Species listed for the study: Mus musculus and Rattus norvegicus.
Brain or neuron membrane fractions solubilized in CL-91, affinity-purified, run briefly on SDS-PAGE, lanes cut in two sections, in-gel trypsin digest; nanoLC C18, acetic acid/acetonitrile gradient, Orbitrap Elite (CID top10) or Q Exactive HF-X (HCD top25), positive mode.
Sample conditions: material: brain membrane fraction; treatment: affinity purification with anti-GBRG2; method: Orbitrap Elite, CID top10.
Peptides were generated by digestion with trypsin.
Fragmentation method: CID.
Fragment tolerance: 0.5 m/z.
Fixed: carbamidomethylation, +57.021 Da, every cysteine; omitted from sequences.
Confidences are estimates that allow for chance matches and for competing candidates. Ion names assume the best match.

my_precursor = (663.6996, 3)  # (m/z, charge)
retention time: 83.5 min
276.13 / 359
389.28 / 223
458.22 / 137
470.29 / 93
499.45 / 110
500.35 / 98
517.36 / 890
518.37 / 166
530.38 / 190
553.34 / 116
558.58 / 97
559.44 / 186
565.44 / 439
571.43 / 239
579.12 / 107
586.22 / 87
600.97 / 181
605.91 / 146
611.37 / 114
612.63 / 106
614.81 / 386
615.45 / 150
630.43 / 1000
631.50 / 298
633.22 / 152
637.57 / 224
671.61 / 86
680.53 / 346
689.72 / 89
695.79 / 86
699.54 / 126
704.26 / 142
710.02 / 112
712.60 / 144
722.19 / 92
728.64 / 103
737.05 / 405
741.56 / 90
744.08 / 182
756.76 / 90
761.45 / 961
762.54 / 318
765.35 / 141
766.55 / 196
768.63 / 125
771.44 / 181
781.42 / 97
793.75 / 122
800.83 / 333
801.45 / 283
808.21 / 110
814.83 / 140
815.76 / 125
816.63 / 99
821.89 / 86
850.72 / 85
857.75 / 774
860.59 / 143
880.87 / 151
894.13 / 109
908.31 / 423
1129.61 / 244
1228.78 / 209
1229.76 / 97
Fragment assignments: y5 = 630.43, y6 = 761.45, y4 = 517.36, b16(2+) = 857.75, b11(2+) = 565.44, b17(2+) = 908.31, b14(2+) = 737.05, b12(2+) = 614.81, y2 = 276.13, b13(2+) = 680.53, b15(2+) = 800.83, y6 M+1 = 762.54, y5 M+1 = 631.50, b11 = 1129.61, b6 = 571.43, y3 = 389.28, b12 = 1228.78, y13(2+) = 766.55, y4 M+1 = 518.37, y7 = 860.59, b5 = 458.22, b7 = 699.54, b6-H2O = 553.34, y16(3+) = 611.37, y12(2+) = 710.02, b12 M+1 = 1229.76
Peptide call: TGAEVLKLMDAVMLQLTR 99%
Mods: none; Elemental formula: C86H153N23O26S2; Calculated monoisotopic mass: 1988.0799 Da; Precursor error: -1.4 ppm; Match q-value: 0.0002; Observed mass: 1988.077 Da; Order taken from the database: T1-G2, A3-V5, L8-A11